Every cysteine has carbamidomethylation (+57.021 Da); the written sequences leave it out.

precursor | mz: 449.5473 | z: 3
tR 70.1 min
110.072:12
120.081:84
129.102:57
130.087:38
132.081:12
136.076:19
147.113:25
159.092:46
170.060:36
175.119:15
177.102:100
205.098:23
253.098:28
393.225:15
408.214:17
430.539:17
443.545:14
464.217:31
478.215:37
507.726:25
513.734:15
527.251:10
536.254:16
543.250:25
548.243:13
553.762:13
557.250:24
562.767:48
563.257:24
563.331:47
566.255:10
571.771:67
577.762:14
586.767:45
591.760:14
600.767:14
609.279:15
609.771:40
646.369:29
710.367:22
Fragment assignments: no ion series assigned
Rank 1: none found
Neutral mass: 1345.620 Da

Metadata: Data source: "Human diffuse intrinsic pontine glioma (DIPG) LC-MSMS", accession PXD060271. This sample is of Homo sapiens origin. The digesting enzyme was trypsin. Note that the data were acquired on Q Exactive HF with HCD fragmentation.